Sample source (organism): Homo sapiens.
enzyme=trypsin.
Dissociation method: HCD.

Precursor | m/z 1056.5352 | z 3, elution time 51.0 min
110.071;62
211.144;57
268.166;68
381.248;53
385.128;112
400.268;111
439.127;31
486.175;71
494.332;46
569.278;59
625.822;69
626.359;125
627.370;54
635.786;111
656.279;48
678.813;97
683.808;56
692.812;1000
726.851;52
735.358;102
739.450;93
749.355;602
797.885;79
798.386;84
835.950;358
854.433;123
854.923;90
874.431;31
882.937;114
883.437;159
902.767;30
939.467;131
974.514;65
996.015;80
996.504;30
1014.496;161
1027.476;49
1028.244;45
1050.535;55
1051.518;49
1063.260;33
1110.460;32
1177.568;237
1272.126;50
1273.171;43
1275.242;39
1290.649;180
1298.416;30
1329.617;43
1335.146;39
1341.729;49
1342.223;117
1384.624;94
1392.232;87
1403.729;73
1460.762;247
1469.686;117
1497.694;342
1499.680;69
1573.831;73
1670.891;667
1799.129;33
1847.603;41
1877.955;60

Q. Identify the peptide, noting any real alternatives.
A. SC(+57.02)HTGLGRSAGWNIPIGLLYC(+57.02)DLPEPRK (confident)

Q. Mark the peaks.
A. {"110.071": "immonium H", "211.144": "int. IP", "268.166": "int. PIG", "381.248": "int. IPIG", "385.128": "b3", "400.268": "y3", "439.127": "int. YC(+57.02)D", "486.175": "b4", "494.332": "int. PIGLL", "626.359": "y5", "635.786": "b12^2", "656.279": "b6", "683.808": "b13-18^2", "692.812": "b13^2", "739.450": "y6", "749.355": "b14^2", "797.885": "b15^2", "798.386": "b15^2 13C", "835.950": "y14^2", "854.433": "b16^2", "874.431": "b17-17^2", "882.937": "b17^2", "883.437": "b17^2 13C", "939.467": "b18^2", "996.015": "b19^2", "996.504": "y8-18", "1014.496": "y8", "1027.476": "b10", "1050.535": "parent-18^3", "1177.568": "y9", "1290.649": "y10", "1341.729": "y24^2", "1342.223": "y24^2 13C", "1384.624": "b13", "1392.232": "y25^2", "1403.729": "y11", "1460.762": "y12", "1497.694": "b14", "1573.831": "y13", "1670.891": "y14", "1877.955": "b18"}